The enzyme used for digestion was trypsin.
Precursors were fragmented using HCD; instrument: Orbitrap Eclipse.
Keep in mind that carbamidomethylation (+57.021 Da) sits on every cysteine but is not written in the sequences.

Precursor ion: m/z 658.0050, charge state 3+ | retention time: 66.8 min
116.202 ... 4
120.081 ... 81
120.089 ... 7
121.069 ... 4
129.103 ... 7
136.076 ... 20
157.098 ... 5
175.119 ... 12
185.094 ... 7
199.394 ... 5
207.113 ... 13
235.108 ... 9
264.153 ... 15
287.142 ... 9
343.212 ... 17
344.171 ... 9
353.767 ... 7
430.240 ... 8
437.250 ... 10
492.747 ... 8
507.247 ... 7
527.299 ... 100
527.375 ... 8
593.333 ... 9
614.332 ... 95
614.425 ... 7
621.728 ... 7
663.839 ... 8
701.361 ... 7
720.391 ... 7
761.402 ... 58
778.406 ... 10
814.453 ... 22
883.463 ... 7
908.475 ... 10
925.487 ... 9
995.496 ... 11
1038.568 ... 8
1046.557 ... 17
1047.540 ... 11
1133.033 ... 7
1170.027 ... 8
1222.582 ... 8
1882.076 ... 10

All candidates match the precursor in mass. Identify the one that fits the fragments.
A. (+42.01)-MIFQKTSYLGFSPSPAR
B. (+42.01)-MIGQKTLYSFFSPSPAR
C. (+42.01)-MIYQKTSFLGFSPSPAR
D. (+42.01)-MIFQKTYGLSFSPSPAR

Selected: B, (+42.01)-MIGQKTLYSFFSPSPAR. Ion types: b and y; matched: 8 for A, 13 for B, 8 for C and 8 for D.

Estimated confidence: almost certain, 99%
Annotation: y1+ 175.119, y3+ 343.212, y4+ 430.240, y5+ 527.299, y5++ 264.153, y6+ 614.332, y7+ 761.402, y8+ 908.475, y9+ 995.496, b2+ 287.142, b3+ 344.171, b6+ 701.361, b7+ 814.453, y4-NH3++ 207.113, b9-H2O+ 1046.557, b9-NH3+ 1047.540, int(SP-CO) 157.098, int(SP) 185.094, int(SF) 235.108, imm F 120.081, imm Y 136.076